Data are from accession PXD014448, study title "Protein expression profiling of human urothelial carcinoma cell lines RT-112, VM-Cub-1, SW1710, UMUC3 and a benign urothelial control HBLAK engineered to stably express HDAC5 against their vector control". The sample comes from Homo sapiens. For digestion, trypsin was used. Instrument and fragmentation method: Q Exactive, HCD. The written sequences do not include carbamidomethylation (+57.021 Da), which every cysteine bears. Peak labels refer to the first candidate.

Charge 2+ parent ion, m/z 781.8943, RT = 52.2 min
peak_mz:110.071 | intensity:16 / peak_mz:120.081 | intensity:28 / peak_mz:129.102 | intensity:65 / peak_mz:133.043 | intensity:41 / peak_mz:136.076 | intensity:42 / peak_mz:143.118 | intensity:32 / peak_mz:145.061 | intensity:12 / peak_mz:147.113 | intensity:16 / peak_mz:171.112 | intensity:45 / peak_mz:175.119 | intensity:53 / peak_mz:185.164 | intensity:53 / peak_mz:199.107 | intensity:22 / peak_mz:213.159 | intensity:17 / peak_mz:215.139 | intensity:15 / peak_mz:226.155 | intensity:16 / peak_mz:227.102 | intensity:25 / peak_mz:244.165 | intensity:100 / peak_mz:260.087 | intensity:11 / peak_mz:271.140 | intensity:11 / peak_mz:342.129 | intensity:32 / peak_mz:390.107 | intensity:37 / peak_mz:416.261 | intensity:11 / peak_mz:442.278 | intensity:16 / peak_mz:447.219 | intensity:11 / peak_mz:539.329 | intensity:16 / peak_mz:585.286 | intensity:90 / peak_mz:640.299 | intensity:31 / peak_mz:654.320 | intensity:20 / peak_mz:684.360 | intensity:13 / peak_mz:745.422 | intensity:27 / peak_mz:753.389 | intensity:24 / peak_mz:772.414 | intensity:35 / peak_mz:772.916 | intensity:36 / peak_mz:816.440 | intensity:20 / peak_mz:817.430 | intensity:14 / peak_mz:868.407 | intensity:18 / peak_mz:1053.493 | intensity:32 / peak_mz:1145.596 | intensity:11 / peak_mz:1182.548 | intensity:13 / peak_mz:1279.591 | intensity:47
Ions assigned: imm(F) (120.08) | a2+ (143.12) | b2+ (171.11) | y1+ (175.12) | y12++ (640.30) | y6+ (654.32) | y7+ (753.39) | y10+ (1053.49) | y11+ (1182.55) | y12+ (1279.59)
Plausible peptides:
1. AVLPEGQDVTSGFSR, probability 99%
Formula: C67H107N19O24
Error: +0.3 ppm
Source protein: tRNA (guanine(37)-N(1))-methyltransferase (TRMT5, Q32P41)
Species: Homo sapiens
Order not fixed by the main ion series: A1-V2, G6-D8, T10-S14